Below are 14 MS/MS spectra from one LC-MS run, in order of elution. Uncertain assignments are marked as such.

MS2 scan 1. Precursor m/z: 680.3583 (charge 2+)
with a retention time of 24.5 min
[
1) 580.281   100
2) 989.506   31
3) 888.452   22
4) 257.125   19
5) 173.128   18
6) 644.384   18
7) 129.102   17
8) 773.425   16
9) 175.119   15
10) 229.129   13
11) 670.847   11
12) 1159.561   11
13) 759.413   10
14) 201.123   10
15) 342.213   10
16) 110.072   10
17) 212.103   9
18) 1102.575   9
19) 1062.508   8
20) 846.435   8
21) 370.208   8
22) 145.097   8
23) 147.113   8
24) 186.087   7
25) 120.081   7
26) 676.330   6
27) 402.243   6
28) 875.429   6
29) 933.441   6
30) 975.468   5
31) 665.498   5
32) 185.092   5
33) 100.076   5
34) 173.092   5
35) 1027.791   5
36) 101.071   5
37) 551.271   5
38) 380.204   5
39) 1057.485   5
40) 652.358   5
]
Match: AGGALTDEGGLK[+114.0429]R isolated at M+1 - 0.99
Calculated monoisotopic mass: 1357.6950 Da
Marked peaks:
| m/z | ion |
|---|---|
| 101.071 | a2 |
| 175.119 | y1 |
| 186.087 | b3 |
| 229.129 | a4 |
| 257.125 | b4 |
| 342.213 | a5 |
| 370.208 | b5 |
| 644.384 | y5 |
| 670.847 | precursor-H2O 2+ |
| 773.425 | y6 |
| 888.452 | y7 |
| 989.506 | y8 |
| 1102.575 | y9 |

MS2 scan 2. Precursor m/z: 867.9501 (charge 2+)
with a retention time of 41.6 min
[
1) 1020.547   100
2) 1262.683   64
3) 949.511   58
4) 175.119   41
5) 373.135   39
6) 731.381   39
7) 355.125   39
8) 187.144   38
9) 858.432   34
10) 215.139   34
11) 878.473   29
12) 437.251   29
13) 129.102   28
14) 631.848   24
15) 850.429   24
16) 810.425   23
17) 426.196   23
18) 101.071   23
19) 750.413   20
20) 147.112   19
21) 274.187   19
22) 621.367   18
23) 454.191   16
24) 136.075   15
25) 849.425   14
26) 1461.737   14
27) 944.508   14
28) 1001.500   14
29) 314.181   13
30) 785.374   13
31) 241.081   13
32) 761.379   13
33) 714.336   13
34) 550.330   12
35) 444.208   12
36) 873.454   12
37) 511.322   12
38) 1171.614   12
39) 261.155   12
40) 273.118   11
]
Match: EENVK[+114.0429]AAQEALYVR isolated at M+1 - 0.99
Calculated monoisotopic mass: 1732.8744 Da
Marked peaks:
| m/z | ion |
|---|---|
| 101.071 | immonium Q |
| 136.075 | immonium Y |
| 175.119 | y1 |
| 241.081 | b2-H2O |
| 274.187 | y2 |
| 314.181 | internal K[+114.0429]A |
| 355.125 | b3-H2O |
| 373.135 | b3 |
| 437.251 | y3 |
| 454.191 | b4-H2O |
| 550.330 | y4 |
| 621.367 | y5 |
| 631.848 | y10 2+ |
| 714.336 | b5 |
| 750.413 | y6 |
| 785.374 | b6 |
| 858.432 | precursor-H2O 2+ |
| 878.473 | y7 |
| 949.511 | y8 |
| 1020.547 | y9 |
| 1262.683 | y10 |

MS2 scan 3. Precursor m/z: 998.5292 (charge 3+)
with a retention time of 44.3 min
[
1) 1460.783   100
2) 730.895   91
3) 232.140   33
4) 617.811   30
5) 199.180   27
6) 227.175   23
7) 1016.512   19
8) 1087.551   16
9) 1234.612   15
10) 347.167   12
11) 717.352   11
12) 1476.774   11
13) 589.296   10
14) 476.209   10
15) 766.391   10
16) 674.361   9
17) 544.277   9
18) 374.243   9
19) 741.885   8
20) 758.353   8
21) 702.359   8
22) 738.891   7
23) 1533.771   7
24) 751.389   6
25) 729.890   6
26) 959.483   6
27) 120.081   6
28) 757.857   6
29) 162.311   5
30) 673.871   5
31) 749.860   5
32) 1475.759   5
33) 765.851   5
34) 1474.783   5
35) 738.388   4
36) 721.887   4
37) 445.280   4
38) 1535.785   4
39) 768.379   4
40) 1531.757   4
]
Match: not identified

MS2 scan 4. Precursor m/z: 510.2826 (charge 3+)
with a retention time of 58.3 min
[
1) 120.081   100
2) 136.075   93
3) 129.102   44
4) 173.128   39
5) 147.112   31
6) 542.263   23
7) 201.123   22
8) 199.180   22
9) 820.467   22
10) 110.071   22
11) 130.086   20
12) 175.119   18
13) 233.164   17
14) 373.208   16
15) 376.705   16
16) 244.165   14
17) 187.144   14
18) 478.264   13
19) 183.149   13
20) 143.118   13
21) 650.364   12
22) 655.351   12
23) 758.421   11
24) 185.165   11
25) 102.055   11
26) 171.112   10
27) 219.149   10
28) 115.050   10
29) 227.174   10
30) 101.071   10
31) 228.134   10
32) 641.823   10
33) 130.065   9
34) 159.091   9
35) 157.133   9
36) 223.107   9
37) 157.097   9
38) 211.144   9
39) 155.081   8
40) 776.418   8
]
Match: LSK[+114.0429]LYGPIFTM[+15.9949]K isolated at M+1 - 0.60
Marked peaks:
| m/z | ion |
|---|---|
| 120.081 | immonium F |
| 129.102 | y1-H2O |
| 130.086 | y1-NH3 |
| 136.075 | immonium Y |
| 147.112 | y1 |
| 155.081 | internal GP |
| 173.128 | a2 |
| 183.149 | internal PI-CO |
| 201.123 | b2 |
| 211.144 | internal PI |
| 376.705 | y6 2+ |
| 478.264 | y4-CH4SO |
| 542.263 | y4 |
| 655.351 | y5 |
| 758.421 | b6-H2O |
| 776.418 | b6 |

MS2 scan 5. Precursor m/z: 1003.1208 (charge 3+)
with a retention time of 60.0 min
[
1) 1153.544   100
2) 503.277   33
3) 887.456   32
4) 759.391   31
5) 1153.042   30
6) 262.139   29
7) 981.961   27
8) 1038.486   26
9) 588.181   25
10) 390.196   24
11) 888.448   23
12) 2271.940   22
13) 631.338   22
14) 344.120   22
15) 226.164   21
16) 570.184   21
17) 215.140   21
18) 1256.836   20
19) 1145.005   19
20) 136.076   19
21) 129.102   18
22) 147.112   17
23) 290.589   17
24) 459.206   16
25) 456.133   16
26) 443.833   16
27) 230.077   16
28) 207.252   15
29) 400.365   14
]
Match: GGNDEDITEIETNEEETK[+114.0429]QQQLQDK isolated at M+2 - 0.80; or GGNDEDITEIETN[+0.9840]EEETK[+114.0429]QQQLQDK isolated at M+1 - 0.05
Marked peaks (top candidate):
| m/z | ion |
|---|---|
| 129.102 | y1-H2O |
| 147.112 | y1 |
| 215.140 | internal IT |
| 230.077 | internal ND |
| 262.139 | y2 |
| 344.120 | b4 |
| 390.196 | y3 |
| 456.133 | b5-NH3 |
| 459.206 | internal EDIT |
| 503.277 | y4 |
| 570.184 | b6-H2O |
| 588.181 | b6 |
| 631.338 | y5 |
| 759.391 | y6 |
| 887.456 | y7 |
| 1153.042 | y18 2+ |
| 1153.544 | y18 2+ iso1 |

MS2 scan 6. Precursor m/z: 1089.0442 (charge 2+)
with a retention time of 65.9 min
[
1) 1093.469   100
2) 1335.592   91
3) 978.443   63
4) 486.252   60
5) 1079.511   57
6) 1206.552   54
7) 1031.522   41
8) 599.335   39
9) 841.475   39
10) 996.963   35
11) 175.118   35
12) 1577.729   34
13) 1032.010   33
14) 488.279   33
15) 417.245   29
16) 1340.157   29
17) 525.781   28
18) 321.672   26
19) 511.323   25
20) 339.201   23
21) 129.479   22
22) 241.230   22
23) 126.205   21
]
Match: ALTAELK[+114.0429]ELDSSNSDAIER isolated at M+1 - 0.99
Calculated monoisotopic mass: 2175.0655 Da
Marked peaks:
| m/z | ion |
|---|---|
| 175.118 | y1 |
| 339.201 | b4-H2O |
| 417.245 | y3 |
| 486.252 | b5 |
| 488.279 | y4 |
| 599.335 | b6 |
| 841.475 | b7 |
| 978.443 | y9 |
| 1093.469 | y10 |
| 1206.552 | y11 |
| 1335.592 | y12 |
| 1577.729 | y13 |

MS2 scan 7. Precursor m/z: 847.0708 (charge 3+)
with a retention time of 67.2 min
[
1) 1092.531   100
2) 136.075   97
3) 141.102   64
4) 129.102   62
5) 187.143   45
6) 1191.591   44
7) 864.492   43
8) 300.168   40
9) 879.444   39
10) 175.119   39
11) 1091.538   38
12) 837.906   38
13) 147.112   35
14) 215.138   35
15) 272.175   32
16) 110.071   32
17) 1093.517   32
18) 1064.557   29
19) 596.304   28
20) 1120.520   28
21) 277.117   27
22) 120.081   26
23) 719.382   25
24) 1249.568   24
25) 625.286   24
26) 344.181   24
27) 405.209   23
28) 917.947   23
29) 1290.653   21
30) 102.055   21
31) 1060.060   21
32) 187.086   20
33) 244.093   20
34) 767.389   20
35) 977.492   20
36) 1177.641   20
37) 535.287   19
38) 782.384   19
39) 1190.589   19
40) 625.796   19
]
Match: IWENYVEGEEVVN[+0.9840]GSSK[+114.0429]VETR - 0.80
Marked peaks:
| m/z | ion |
|---|---|
| 102.055 | immonium E |
| 136.075 | immonium Y |
| 175.119 | y1 |
| 272.175 | a2 |
| 300.168 | b2 |
| 405.209 | y3 |
| 596.304 | y10 2+ |
| 977.492 | y8 |
| 1092.531 | y9 |
| 1120.520 | y19 2+ |
| 1191.591 | y10 |
| 1290.653 | y11 |

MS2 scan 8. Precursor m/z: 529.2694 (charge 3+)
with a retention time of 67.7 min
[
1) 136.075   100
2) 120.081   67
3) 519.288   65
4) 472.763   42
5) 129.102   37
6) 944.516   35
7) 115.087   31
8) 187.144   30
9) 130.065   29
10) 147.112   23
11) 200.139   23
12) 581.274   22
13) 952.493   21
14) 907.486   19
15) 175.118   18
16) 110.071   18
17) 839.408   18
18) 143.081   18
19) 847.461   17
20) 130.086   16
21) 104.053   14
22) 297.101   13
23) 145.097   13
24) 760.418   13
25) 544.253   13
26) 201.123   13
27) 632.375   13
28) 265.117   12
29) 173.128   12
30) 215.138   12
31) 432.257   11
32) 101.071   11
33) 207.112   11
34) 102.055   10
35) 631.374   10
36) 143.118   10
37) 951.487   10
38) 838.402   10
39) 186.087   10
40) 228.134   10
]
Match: AAYDGSLFEK[+114.0429]LEK isolated at M+1 - 0.90
Calculated monoisotopic mass: 1583.7831 Da
Marked peaks:
| m/z | ion |
|---|---|
| 102.055 | immonium E |
| 115.087 | a2 |
| 120.081 | immonium F |
| 129.102 | y1-H2O |
| 130.086 | y1-NH3 |
| 136.075 | immonium Y |
| 143.081 | b2 |
| 147.112 | y1 |
| 631.374 | y4 |
| 632.375 | y4 iso1 |
| 760.418 | y5 |
| 907.486 | y6 |

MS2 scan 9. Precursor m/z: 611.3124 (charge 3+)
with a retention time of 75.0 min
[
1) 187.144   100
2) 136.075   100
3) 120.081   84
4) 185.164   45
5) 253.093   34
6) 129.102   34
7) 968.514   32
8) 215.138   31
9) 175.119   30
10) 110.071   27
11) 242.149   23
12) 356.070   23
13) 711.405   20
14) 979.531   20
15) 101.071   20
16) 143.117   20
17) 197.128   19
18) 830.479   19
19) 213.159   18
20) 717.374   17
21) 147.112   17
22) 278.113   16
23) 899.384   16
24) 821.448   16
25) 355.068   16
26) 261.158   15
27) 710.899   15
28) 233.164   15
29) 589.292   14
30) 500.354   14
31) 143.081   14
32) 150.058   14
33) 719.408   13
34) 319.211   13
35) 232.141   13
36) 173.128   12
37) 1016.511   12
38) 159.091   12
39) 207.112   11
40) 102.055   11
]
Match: unknown

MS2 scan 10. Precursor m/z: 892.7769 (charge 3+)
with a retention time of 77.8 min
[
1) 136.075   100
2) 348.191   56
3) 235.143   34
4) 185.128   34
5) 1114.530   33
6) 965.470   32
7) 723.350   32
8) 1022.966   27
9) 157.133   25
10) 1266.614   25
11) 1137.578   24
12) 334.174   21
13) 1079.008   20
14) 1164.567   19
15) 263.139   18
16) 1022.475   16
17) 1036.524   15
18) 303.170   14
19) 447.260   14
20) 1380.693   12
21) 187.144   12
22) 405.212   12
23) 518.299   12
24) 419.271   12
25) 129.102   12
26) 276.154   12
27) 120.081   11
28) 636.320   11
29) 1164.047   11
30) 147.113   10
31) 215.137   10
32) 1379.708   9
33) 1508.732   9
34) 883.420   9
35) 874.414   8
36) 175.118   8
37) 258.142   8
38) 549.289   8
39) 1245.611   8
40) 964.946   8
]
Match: LAYVALDYEQELETAK[+114.0429]SSSSVEK isolated at M+2 - 0.99
Calculated monoisotopic mass: 2673.3021 Da
Marked peaks:
| m/z | ion |
|---|---|
| 129.102 | y1-H2O |
| 136.075 | immonium Y |
| 147.113 | y1 |
| 157.133 | a2 |
| 185.128 | b2 |
| 235.143 | internal YV-CO |
| 258.142 | y2-H2O |
| 263.139 | internal YV |
| 276.154 | y2 |
| 334.174 | internal AYV |
| 348.191 | b3 |
| 405.212 | internal AYVA |
| 447.260 | b4 |
| 518.299 | b5 |
| 549.289 | y5 |
| 636.320 | y6 |
| 723.350 | y7 |
| 874.414 | y15-H2O 2+ |
| 883.420 | y15 2+ |
| 964.946 | y16 2+ |
| 1022.475 | y17 2+ |
| 1036.524 | y9 |
| 1079.008 | y18 2+ |
| 1114.530 | y19 2+ |
| 1137.578 | y10 |
| 1164.047 | y20 2+ |
| 1245.611 | y21 2+ |
| 1266.614 | y11 |
| 1379.708 | y12 |
| 1508.732 | y13 |

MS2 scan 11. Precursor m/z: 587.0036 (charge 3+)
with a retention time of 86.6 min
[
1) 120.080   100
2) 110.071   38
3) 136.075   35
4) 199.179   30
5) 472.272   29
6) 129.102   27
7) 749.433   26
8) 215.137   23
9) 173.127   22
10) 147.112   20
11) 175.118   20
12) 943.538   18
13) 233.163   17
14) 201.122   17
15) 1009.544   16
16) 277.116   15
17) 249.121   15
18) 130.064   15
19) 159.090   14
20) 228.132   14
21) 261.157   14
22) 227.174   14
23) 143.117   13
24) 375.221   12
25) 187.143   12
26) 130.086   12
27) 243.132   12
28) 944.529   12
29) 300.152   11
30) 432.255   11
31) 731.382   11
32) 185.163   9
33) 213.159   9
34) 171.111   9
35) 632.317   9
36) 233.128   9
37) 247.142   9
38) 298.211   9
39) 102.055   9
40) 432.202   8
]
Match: IEGLLAAFPK[+114.0429]LVGMGK isolated at M+1 - 0.45; or IEGLLAAFPKLVGMGK[+114.0429] isolated at M+1 - 0.05
Marked peaks (top candidate):
| m/z | ion |
|---|---|
| 102.055 | immonium E |
| 120.080 | immonium F |
| 129.102 | y1-H2O |
| 130.086 | y1-NH3 |
| 147.112 | y1 |
| 215.137 | a2 |
| 243.132 | b2 |
| 298.211 | internal LLA |
| 300.152 | b3 |
| 472.272 | y8 2+ |
| 943.538 | y8 |

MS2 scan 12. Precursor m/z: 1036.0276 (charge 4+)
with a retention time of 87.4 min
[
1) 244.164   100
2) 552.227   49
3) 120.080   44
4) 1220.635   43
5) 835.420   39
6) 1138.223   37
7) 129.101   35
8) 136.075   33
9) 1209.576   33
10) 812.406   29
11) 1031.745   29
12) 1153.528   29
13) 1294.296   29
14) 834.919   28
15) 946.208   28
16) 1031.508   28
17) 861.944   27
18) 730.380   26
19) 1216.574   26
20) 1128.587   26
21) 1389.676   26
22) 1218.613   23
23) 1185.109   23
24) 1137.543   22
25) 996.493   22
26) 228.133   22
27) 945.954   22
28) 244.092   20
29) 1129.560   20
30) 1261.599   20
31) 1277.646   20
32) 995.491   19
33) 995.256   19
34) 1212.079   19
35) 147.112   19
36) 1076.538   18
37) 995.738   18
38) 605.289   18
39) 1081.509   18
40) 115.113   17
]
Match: YPNLK[+114.0429]GINFDLPHVIEDAPSHPGIEHVGGDMFVSVPK isolated at M+1 - 0.60
Marked peaks:
| m/z | ion |
|---|---|
| 120.080 | immonium F |
| 129.101 | y1-H2O |
| 136.075 | immonium Y |
| 147.112 | y1 |
| 244.164 | y2 |
| 730.380 | b5 |
| 812.406 | b13 2+ |
| 834.919 | y16 2+ |
| 835.420 | y16 2+ iso1 |
| 861.944 | b14 2+ |
| 995.491 | y19 2+ |
| 1031.508 | precursor-NH3 4+ |
| 1137.543 | y32 3+ |
| 1209.576 | y23 2+ |

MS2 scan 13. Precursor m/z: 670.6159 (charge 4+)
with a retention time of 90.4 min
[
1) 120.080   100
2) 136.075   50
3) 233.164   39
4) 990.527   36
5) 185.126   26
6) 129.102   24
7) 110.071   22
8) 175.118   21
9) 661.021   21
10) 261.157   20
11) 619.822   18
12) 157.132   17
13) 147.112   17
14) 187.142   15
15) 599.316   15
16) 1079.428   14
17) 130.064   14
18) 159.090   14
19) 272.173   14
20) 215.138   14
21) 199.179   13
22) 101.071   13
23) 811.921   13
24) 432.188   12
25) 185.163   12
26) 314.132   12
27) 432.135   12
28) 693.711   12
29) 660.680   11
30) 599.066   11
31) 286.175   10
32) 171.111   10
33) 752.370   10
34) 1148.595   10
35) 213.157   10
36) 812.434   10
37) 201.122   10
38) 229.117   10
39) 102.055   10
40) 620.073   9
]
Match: LATPTDVPFIHK[+114.0429]LIHQMAVFER isolated at M+2 - 0.85
Calculated monoisotopic mass: 2676.4210 Da
Marked peaks:
| m/z | ion |
|---|---|
| 101.071 | immonium Q |
| 102.055 | immonium E |
| 110.071 | immonium H |
| 120.080 | immonium F |
| 157.132 | a2 |
| 175.118 | y1 |
| 185.126 | b2 |
| 286.175 | b3 |
| 314.132 | internal PTD |
| 660.680 | y15 3+ |
| 661.021 | y15 3+ iso1 |
| 693.711 | y16 3+ |
| 752.370 | y6 |
| 811.921 | y12 2+ |
| 990.527 | y15 2+ |

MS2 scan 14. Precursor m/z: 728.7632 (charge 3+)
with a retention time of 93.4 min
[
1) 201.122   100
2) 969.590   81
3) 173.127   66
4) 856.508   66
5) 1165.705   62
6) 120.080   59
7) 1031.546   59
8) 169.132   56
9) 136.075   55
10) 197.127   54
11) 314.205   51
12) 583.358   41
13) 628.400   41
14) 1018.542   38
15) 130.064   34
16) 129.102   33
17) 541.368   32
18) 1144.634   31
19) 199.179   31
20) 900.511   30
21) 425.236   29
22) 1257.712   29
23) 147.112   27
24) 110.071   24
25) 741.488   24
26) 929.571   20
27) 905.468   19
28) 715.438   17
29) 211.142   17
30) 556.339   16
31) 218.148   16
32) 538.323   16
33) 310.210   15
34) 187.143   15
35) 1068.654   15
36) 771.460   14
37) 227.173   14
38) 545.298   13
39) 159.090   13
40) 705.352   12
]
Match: VTDFK[+114.0429]SLLPVIDISPLLAK isolated at M+1 - 0.99
Calculated monoisotopic mass: 2182.2613 Da
Marked peaks:
| m/z | ion |
|---|---|
| 120.080 | immonium F |
| 129.102 | y1-H2O |
| 147.112 | y1 |
| 169.132 | internal PV-CO |
| 173.127 | a2 |
| 197.127 | internal PV |
| 199.179 | internal LL-CO |
| 201.122 | b2 |
| 211.142 | internal LP |
| 218.148 | y2 |
| 227.173 | internal LL |
| 310.210 | internal LPV |
| 314.205 | y3-NH3 |
| 425.236 | internal PVID |
| 538.323 | internal PVIDI |
| 541.368 | y5 |
| 556.339 | internal K[+114.0429]SLL |
| 583.358 | y11 2+ |
| 628.400 | y6 |
| 705.352 | b5 |
| 741.488 | y7 |
| 856.508 | y8 |
| 905.468 | b7 |
| 969.590 | y9 |
| 1018.542 | b8 |
| 1068.654 | y10 |
| 1165.705 | y11 |

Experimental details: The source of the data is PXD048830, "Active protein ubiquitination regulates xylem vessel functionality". Sample from Arabidopsis thaliana. Urea lysis, filter-aided trypsin digestion, K-ε-GG immunoaffinity enrichment of ubiquitinated peptides, label-free; EASY-nLC 1200 C18 115 min gradient, Q Exactive Plus, data-dependent TOP15. Sample details: material: seedling; treatment: dexamethasone (DEX); dose: 10 uM; time: 6 h; medium: Murashige and Skoog medium; extract: ubiquitin remnant (K-ε-GG) peptide immunoprecipitation. The proteins underwent trypsin digestion. Precursors were fragmented using HCD; instrument: Q Exactive Plus.